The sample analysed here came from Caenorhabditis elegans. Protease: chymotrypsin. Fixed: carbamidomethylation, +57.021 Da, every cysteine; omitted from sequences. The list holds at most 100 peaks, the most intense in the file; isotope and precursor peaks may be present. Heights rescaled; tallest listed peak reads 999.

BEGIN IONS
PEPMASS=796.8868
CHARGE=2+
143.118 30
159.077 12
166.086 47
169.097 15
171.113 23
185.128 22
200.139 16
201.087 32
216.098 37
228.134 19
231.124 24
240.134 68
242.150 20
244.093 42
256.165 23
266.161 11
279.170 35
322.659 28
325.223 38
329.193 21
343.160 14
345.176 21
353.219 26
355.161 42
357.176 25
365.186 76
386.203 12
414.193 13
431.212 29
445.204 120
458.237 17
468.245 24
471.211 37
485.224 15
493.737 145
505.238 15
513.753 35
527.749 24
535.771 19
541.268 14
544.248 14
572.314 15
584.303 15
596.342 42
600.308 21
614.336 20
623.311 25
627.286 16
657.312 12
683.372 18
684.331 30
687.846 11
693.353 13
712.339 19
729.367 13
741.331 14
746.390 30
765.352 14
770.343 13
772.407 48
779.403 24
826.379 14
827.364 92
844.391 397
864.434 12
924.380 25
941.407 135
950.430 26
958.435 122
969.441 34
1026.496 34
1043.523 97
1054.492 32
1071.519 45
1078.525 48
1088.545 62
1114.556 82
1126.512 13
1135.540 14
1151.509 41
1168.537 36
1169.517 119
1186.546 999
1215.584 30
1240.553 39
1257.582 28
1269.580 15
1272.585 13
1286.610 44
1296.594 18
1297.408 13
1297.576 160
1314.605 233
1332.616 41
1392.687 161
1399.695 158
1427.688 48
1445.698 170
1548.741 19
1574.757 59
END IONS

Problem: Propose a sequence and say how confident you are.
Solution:
#1 AETRRDDNIDAGLF (firm, 99%)

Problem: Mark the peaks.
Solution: 143.12 [internal GL-CO]; 166.09 [y1]; 171.11 [internal GL]; 200.14 [internal NI-CO]; 201.09 [b2]; 228.13 [internal NI]; 242.15 [internal AGL]; 244.09 [internal DAG]; 279.17 [y2]; 343.16 [internal DNI]; 357.18 [internal IDAG]; 458.24 [b4]; 471.21 [b8-NH3++]; 527.75 [b9-NH3++]; 614.34 [b5]; 687.85 [y12-H2O++]; 712.34 [b6-NH3]; 729.37 [b6]; 826.38 [b7-H2O]; 827.36 [b7-NH3]; 844.39 [b7]; 941.41 [b8-NH3]; 958.44 [b8]; 1043.52 [a9]; 1054.49 [b9-NH3]; 1071.52 [b9]; 1135.54 [y10]; 1168.54 [b10-H2O]; 1169.52 [b10-NH3]; 1186.55 [b10]; 1240.55 [b11-NH3]; 1257.58 [b11]; 1286.61 [a12]; 1296.59 [b12-H2O]; 1297.58 [b12-NH3]; 1314.61 [b12]; 1392.69 [y12]; 1399.70 [a13]; 1427.69 [b13]

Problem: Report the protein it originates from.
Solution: HMG box domain-containing protein (penr-1, O16487), residues 107 to 120.

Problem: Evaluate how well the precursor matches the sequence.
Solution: Theoretical m/z 796.8868; mass error 0.0 ppm.

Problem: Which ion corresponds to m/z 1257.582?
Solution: m/z 1257.582: b11, the first 11 residues (AETRRDDNIDA), charge 1+.